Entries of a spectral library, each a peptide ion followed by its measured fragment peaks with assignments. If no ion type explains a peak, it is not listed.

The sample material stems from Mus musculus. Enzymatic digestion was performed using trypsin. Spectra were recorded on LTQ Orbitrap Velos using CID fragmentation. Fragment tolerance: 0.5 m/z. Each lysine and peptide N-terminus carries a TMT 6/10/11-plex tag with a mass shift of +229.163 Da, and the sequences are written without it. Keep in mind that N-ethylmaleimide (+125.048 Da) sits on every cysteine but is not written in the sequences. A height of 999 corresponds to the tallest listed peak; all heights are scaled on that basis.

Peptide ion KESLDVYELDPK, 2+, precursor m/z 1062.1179
376.3; 25 "y1" | 455.3; 12 "y2-H2O" | 473.3; 510 "y2" | 474.4; 65 "y2 iso1" | 588.4; 11 "y3" | 826.0; 63 "b10^2" | 830.5; 11 "y5" | 916.6; 20 "b4" | 1053.2; 46 "prec-H2O^2" | 1092.5; 53 "y7" |
1093.6; 15 "y7 iso1" | 1130.7; 23 "b6" | 1293.7; 17 "b7" | 1422.8; 59 "b8" | 1423.8; 15 "b8 iso1" | 1535.9; 46 "b9" | 1632.9; 20 "b10-H2O" | 1650.8; 999 "b10" | 1651.8; 278 "b10 iso1"
Confidence in the match: 99%

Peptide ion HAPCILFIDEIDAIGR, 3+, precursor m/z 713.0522
495.5; 730 "b6^2" | 531.3; 438 "y5" | 568.8; 538 "b7^2" | 625.5; 613 "b8^2" | 644.4; 386 "y6" | 683.1; 783 "b9^2" | 804.2; 803 "b11^2" | 861.8; 454 "b12^2" | 888.3; 630 "y8" | 889.4; 416 "y8 iso1" |
897.4; 765 "b13^2" | 953.7; 999 "b14^2" | 982.3; 530 "b15^2" | 1001.3; 675 "y9"
Confidence in the match: 99%